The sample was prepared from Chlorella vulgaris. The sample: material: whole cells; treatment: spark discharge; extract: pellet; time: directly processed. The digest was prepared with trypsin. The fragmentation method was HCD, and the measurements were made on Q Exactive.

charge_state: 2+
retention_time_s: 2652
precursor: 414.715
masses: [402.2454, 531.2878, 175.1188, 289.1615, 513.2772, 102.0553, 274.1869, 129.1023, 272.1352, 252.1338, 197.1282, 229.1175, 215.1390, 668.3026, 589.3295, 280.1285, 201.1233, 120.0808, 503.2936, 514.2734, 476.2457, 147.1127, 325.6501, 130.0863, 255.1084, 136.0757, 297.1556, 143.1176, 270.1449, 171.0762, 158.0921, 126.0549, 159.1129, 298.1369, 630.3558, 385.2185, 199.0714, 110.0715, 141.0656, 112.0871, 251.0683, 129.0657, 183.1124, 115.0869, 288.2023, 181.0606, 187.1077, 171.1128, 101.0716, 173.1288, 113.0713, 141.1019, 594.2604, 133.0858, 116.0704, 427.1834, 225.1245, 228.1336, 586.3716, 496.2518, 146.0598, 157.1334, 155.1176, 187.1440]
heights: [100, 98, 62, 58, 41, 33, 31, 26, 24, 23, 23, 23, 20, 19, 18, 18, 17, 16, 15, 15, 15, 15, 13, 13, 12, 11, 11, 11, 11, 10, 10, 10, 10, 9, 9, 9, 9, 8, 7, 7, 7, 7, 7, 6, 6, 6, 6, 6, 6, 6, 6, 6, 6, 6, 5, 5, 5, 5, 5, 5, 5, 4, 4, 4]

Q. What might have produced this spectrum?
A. [Gln->pyro-Glu]-QSVELNR (prob. 99%)

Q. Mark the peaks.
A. 101.0716 = imm Q, 102.0553 = imm E, 112.0871 = imm R-NH3, 158.0921 = y1-NH3, 159.1129 = internal SV-CO, 171.0762 = a2, 175.1188 = y1, 181.0606 = b2-H2O, 187.1077 = internal SV, 199.0714 = b2, 201.1233 = internal VE-CO, 228.1336 = internal LN, 229.1175 = internal VE, 270.1449 = a3, 272.1352 = y2-NH3, 280.1285 = b3-H2O, 289.1615 = y2, 298.1369 = b3, 385.2185 = y3-NH3, 402.2454 = y3, 427.1834 = b4, 513.2772 = y4-H2O, 531.2878 = y4, 630.3558 = y5

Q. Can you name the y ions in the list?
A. y1, y2, y3, y4 and y5.